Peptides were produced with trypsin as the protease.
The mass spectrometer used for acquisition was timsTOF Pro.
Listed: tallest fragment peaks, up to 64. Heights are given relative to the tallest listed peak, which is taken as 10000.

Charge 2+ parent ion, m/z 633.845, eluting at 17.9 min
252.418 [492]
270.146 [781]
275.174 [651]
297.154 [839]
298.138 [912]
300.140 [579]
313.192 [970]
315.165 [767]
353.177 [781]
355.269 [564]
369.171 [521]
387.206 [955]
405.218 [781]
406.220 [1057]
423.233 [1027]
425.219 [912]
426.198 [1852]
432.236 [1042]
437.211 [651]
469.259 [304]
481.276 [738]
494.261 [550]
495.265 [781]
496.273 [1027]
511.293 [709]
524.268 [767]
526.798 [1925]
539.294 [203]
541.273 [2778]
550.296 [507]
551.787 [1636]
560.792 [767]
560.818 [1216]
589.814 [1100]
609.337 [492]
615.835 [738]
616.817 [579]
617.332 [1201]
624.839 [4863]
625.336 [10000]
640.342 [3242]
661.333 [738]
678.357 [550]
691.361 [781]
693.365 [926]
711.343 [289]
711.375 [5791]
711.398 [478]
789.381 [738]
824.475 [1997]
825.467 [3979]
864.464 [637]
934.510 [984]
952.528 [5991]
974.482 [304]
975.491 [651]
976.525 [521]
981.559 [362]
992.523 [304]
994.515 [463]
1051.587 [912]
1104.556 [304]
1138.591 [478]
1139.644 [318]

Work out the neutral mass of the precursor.
(m/z − 1.00728) × 2 = 1265.675 Da.

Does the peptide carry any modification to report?
No, nothing to report.

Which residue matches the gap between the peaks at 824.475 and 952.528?
Subtraction gives 128.053, which matches the residue mass of glutamine (Q) (128.059).

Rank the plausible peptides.
1) QSVQLAVHEQK, probability 99%

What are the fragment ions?
275.17 [y2]; 297.15 [b3-H2O]; 298.14 [b3-NH3]; 315.17 [b3]; 423.23 [b8-H2O++]; 425.22 [b4-H2O]; 426.20 [b4-NH3]; 432.24 [b8++]; 541.27 [y4]; 551.79 [b10-H2O++]; 560.79 [b10++]; 560.82 [y10-H2O++]; 609.34 [b6-H2O]; 624.84 [parent-H2O++]; 625.34 [parent-NH3++]; 640.34 [y5]; 693.37 [y6-H2O]; 711.38 [y6]; 824.48 [y7]; 934.51 [y8-H2O]; 952.53 [y8]; 975.49 [b9-NH3]; 992.52 [b9]; 1051.59 [y9]

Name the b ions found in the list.
b3, b8, b9 and b10.

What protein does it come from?
Protein translocase subunit SecA (secA, A0A1M5JL05), residues 976 to 986.

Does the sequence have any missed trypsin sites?
None.

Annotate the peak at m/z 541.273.
The ion at m/z 541.273 is y4, corresponding to the last 4 residues (HEQK), charge 1+.